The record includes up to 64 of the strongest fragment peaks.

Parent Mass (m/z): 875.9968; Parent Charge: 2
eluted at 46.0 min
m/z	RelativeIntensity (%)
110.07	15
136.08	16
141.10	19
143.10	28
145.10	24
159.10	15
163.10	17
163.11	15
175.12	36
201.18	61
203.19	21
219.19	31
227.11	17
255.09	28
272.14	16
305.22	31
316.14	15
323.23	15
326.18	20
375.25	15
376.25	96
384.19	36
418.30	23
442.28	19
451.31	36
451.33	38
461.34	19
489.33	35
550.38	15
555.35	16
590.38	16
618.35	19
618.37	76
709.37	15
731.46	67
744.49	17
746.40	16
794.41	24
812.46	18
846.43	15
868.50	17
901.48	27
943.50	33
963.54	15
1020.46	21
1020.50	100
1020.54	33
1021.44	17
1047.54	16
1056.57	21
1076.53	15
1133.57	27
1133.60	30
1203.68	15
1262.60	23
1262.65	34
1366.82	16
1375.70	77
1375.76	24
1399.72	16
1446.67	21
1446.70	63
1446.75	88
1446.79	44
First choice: [iTRAQ8plex]-ALELPEVFMGANR (99%)
Molecular formula: C71[13C]7H127N20[15N]O22S
Monoisotopic mass: 1749.9390 Da
Precursor mass error: +22.8 ppm
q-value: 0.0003
From protein: Plant/T31B5-30 protein (Ahy_B03g066636, A0A445A4K6)
Protein positions: 332-344
Measured neutral mass: 1749.979 Da
Explained peaks: y9 (1020.50), b1 (376.25), y12 (1375.70), b3 (618.37), b4 (731.46), y1 (175.12), b2 (489.33), y10 (1133.57), y7 (794.41), y11 (1262.60), a2 (461.34), a3 (590.38), y2-NH3 (272.14), b8 (1203.68)

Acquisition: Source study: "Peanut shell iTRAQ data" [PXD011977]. Organism: Arachis hypogaea. The sample: run type: fraction series; material: shell; extract: high-pH reversed-phase peptide fraction; itraq channels: mixed treatment conditions. The protease used was trypsin. The data come from TripleTOF 5600.